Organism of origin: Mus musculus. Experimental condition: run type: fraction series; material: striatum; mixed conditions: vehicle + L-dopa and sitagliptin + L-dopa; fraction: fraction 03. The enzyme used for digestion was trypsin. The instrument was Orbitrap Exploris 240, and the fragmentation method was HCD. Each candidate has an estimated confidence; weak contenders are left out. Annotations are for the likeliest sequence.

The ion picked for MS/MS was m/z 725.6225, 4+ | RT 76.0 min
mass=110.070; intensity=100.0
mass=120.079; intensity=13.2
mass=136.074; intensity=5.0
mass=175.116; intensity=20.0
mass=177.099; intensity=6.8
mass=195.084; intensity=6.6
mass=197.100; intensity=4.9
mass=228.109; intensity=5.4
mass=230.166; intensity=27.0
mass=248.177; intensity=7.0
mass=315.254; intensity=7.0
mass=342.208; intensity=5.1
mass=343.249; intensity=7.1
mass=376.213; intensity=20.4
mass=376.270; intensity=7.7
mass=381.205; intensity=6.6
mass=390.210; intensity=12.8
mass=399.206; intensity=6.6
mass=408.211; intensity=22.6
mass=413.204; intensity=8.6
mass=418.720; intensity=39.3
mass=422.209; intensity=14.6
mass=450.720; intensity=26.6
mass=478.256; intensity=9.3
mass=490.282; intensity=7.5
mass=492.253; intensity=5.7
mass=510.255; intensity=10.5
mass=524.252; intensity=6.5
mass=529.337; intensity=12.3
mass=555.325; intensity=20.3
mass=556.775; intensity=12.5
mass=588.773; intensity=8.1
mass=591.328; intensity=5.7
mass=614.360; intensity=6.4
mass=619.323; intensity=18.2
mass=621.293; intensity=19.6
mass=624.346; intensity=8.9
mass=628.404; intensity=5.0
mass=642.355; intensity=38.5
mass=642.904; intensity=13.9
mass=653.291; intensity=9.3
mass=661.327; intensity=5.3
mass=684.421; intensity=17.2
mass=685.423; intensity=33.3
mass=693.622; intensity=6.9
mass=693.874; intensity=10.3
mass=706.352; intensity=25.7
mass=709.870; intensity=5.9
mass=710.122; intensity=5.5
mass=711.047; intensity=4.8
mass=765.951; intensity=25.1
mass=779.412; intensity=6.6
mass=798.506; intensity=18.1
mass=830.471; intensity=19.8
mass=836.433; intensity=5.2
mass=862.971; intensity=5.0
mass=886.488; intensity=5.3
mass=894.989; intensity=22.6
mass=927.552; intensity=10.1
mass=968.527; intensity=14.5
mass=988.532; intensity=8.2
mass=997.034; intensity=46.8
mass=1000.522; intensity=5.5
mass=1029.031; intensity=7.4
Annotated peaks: Imm-H (110.070) | Imm-F (120.079) | Imm-Y (136.074) | y1 (175.116) | internal-HG (195.084) | tag ion (230.166) | a1 (315.254) | y3-NH3 (342.208) | b1 (343.249) | b5-H2O²⁺ (413.204) | b5²⁺ (422.209) | b6²⁺ (450.720) | b2 (490.282) | b7²⁺ (524.252) | y5 (529.337) | b3-CH4SO (555.325) | b8²⁺ (588.773) | a3 (591.328) | b3 (619.323) | y6 (628.404) | b4-CH4SO (642.355) | y10²⁺ (642.904) | b9²⁺ (653.291) | y7 (685.423) | b4 (706.352) | b5-CH4SO (779.412) | y8 (798.506) | b6-CH4SO (836.433) | y9 (927.552) | y15-CH4SO²⁺ (968.527) | y16-CH4SO²⁺ (997.034) | y15²⁺ (1000.522) | y16²⁺ (1029.031)
Leading candidate: (tmt)-LM(ox)ESHGFEEYM(ox)K(tmt)ELGVGLALR
How sure: 99%
Modified residues: a TMT 6/10/11-plex tag on the N-terminus, oxidation on M2, oxidation on M11 and a TMT 6/10/11-plex tag on K12; Formula: C123[13C]8H209N29[15N]2O38S2; Calculated mass: 2898.5025 Da; Error: -14.3 ppm; Share of listed intensity explained: 61%; Cleavages seen: 16 of 20; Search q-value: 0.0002; Source protein: Fatty acid-binding protein 5 (Fabp5, Q05816); Protein's organism: Mus musculus; Neutral mass: 2898.461 Da